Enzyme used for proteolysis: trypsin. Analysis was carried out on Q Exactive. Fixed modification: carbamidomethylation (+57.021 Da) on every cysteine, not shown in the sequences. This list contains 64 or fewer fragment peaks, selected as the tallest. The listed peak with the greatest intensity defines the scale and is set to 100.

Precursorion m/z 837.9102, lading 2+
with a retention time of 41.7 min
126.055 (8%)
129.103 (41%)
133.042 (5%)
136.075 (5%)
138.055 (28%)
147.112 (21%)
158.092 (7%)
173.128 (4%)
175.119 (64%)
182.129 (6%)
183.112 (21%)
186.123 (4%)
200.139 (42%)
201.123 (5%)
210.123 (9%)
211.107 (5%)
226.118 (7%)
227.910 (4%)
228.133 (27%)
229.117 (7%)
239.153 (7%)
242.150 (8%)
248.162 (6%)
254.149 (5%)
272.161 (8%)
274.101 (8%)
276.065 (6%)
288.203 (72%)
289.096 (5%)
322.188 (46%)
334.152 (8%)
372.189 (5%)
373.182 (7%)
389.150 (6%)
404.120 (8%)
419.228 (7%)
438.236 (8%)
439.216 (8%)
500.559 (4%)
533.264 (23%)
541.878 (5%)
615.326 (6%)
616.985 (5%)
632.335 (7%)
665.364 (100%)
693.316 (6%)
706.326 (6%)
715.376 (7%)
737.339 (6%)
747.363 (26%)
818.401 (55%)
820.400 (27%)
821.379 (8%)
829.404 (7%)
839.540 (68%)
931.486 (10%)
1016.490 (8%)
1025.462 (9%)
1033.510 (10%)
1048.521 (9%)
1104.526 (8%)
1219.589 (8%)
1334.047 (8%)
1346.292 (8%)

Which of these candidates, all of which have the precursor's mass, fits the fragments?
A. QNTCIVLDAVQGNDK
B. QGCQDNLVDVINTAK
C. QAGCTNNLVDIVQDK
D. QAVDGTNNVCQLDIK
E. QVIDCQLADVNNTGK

E (QVIDCQLADVNNTGK). Match counts for b and y ions: 1 for A, 2 for B, 1 for C, 2 for D and 9 for E.

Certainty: 99%
Assigned peaks:
| m/z | ion |
|---|---|
| 147.112 | y1 |
| 419.228 | y4 |
| 533.264 | y5 |
| 632.335 | y6 |
| 747.363 | y7 |
| 818.401 | y8 |
| 931.486 | y9 |
| 1219.589 | y11 |
| 228.133 | b2 |
| 129.103 | y1-18 |
| 186.123 | y2-18 |
| 210.123 | b2-18 |
| 211.107 | b2-17 |
| 438.236 | b4-18 |
| 439.216 | b4-17 |
| 1025.462 | b9-18 |
| 200.139 | a2 |
| 829.404 | precursor-17^2 |
| 389.150 | internal-IDC |
| 133.042 | immonium C(cam) |